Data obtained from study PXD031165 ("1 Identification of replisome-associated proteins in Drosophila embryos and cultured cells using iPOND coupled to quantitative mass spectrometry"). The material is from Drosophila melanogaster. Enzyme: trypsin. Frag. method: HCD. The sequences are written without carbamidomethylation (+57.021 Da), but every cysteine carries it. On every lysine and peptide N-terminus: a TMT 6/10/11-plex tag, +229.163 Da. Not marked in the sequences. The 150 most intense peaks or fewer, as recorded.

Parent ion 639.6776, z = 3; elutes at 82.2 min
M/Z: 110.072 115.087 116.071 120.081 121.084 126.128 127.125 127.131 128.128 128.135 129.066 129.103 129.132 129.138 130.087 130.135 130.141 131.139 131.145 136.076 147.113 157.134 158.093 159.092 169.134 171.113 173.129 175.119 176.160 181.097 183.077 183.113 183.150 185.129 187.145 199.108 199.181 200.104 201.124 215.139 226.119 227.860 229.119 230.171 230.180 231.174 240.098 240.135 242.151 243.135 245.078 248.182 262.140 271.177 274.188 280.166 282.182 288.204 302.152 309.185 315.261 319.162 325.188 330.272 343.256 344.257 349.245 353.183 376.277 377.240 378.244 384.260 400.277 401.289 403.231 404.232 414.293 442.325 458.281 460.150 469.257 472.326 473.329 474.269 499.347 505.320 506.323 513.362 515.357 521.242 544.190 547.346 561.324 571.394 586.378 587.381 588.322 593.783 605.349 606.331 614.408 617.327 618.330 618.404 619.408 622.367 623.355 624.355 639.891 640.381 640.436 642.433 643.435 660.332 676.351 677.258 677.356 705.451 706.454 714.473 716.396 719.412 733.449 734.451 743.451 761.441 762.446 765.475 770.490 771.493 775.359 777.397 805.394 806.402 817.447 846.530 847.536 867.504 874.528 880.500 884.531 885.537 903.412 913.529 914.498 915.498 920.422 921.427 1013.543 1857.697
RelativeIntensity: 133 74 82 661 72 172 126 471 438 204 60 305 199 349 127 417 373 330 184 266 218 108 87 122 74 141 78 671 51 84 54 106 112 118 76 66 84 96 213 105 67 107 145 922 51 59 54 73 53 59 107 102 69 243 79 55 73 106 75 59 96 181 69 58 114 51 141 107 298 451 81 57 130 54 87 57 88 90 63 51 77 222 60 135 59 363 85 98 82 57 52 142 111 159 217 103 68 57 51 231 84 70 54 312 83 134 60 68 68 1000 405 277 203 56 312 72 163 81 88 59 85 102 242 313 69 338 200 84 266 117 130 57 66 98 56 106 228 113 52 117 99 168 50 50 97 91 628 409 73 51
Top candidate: FPSDEDLNGAAVALLR, 0.90
PTMs: only the fixed ones | Matched intensity: 44% | Source protein: procollagen-proline 4-dioxygenase (PH4alphaEFB, Q9VA69) | Protein's organism: Drosophila melanogaster | Residues the ladder does not order: P2-S3, G9-A10
Assigned peaks: 175.119 is y(1) +R, 288.204 is y(2) +L, 401.289 is y(3) +L, 472.326 is y(4) +A, 571.394 is y(5) +V, 642.433 is y(6) +A, 770.490 is y(8) +GA, 884.531 is y(9) +N, 377.240 is b(1) +F, 561.324 is b(3) +PS, 676.351 is b(4) +D, 805.394 is b(5) +E, 920.422 is b(6) +D, 158.093 is y(1)-NH3, 271.177 is y(2)-NH3, 384.260 is y(3)-NH3, 867.504 is y(9)-NH3, 349.245 is a(1), 777.397 is a(5), 200.104 is GAA internal, 242.151 is AAV internal, 544.190 is PSDED internal, 120.081 is Imm-F, 230.171 is whole tag, 126.128 is tag reporter, 127.125 is tag reporter, 127.131 is tag reporter, 128.128 is tag reporter, 128.135 is tag reporter, 129.132 is tag reporter, 129.138 is tag reporter, 130.135 is tag reporter, 130.141 is tag reporter, 131.139 is tag reporter, 131.145 is tag reporter, 121.084 is Imm-F+i, 231.174 is whole tag+i, 378.244 is b(1)+i, 473.329 is y(4)+i, 643.435 is y(6)+i, 677.356 is b(4)+i, 771.493 is y(8)+i, 921.427 is b(6)+i